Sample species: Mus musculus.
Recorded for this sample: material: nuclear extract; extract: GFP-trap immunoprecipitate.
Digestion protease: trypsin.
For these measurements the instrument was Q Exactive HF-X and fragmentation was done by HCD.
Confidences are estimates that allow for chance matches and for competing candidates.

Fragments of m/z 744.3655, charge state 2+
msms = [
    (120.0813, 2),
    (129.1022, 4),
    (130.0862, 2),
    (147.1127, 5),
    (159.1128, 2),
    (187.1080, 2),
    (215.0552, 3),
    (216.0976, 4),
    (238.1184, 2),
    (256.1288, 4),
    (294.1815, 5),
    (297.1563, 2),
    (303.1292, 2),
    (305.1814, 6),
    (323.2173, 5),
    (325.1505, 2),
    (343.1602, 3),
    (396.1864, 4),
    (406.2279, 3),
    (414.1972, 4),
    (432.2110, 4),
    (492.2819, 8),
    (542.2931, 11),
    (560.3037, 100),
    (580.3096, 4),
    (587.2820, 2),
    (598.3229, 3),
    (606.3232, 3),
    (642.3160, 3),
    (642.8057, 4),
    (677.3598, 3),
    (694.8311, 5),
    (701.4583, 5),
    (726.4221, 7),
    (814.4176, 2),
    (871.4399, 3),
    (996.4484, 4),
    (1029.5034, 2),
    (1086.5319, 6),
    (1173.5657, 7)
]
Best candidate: VSQSGGTGHANPTFK, probability 99%
Mods: none
Calculated mass: 1486.7165 Da
Mass error: -0.0 ppm
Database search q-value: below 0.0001
Taxon: Mus musculus
Observed mass: 1486.716 Da
Residues whose order the peaks leave open: G6-T7, P12-T13
Peak assignments: 492.2819 y4, 1173.5657 y12, 1086.5319 y11, 294.1815 y2, 147.1127 y1, 694.8311 y14^2, 642.8057 y13-NH3^2, 129.1022 y1-H2O, 216.0976 int GGT, 996.4484 b11, 871.4399 y8, 642.3160 y13-H2O^2, 677.3598 y6, 606.3232 y5, 587.2820 y12^2, 297.1563 b3-H2O, 1029.5034 y10, 159.1128 a2, 187.1080 b2, 130.0862 y1-NH3, 814.4176 y7, 120.0813 imm(F), 303.1292 int SQS